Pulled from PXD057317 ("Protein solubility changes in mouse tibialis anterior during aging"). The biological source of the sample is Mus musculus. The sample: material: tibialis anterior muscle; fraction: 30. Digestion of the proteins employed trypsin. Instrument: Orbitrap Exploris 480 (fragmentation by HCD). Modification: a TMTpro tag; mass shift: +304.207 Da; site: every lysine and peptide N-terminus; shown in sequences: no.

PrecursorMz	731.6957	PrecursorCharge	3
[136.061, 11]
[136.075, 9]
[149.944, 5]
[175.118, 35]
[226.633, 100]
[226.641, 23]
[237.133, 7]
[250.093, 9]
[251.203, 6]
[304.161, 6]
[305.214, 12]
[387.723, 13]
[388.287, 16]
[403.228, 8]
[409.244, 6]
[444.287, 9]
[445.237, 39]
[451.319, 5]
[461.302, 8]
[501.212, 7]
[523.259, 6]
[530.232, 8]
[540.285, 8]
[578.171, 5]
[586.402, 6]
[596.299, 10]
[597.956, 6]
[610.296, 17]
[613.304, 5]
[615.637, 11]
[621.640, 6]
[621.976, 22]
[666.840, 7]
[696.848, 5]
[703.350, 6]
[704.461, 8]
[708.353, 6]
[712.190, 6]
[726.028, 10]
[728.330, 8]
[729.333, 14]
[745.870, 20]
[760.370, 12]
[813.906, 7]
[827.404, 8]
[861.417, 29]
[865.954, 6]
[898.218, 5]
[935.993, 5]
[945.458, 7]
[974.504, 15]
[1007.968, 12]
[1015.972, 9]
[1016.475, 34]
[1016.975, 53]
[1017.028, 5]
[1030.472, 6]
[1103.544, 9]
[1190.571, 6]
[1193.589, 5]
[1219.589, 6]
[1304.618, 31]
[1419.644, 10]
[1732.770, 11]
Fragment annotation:
175.118  y1
304.161  y2
403.228  y3
540.285  y4
703.350  y5
760.370  y6
861.417  y7
974.504  y8
1103.544  y9
1190.571  y10
1304.618  y12
1419.644  y13
1732.770  y16
387.723  b4^2
445.237  b5^2
1219.589  b9
610.296  b9^2
666.840  b10^2
745.870  b12^2
827.404  b13^2
945.458  b15^2
523.259  y4-NH3
708.353  b11-H2O^2
726.028  prec-NH3^3
237.133  internal HV
136.075  Imm-Y
305.214  whole tag
Peptide: RPTDDGGSEITGYHVER, secure
Elemental formula: C86[13C]7H146N26[15N]2O33; Precursor mass error: -5.9 ppm; Intensity explained: 43%; Bonds covered: 13 of 16; Protein match: Titin (Ttn, A2ASS6); Taxon: Mus musculus; Precursor neutral mass: 2192.065 Da; Residues the ladder does not order: P2-D4